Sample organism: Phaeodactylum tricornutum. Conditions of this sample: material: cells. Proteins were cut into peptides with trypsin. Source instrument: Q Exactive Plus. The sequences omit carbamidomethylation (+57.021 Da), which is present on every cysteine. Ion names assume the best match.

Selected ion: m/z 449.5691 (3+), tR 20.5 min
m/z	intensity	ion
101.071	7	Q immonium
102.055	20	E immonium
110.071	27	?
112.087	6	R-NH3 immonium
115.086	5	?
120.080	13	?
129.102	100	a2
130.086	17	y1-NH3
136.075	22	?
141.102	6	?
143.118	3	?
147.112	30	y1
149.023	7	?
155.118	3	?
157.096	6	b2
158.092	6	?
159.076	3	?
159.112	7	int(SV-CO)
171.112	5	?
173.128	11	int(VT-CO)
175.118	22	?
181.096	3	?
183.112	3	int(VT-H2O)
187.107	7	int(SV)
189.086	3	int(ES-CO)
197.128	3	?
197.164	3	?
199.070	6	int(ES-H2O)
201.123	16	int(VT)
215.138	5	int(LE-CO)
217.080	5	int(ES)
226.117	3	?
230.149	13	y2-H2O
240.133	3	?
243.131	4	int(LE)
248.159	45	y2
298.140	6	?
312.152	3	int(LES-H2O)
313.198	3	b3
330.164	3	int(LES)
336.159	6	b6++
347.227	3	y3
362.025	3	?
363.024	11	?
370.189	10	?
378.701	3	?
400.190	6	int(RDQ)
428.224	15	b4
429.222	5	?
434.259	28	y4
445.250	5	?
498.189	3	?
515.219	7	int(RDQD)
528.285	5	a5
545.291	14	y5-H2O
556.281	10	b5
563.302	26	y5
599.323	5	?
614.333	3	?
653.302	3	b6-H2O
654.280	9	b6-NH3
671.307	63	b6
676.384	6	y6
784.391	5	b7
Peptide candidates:
  GVRDQDLESVTK - 0.99
Modified residues: none | Elemental formula: C55H95N17O22 | Monoisotopic mass: 1345.6838 Da | Precursor error: +1.3 ppm | Share of listed intensity explained: 74% | Bonds covered: 10 of 11 | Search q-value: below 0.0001 | Protein: Uncharacterized protein (PTTT1_LOCUS27554, A0A8J9SAZ8) | Position in protein: 302-313 | Order not shown by the fragments: G1-V2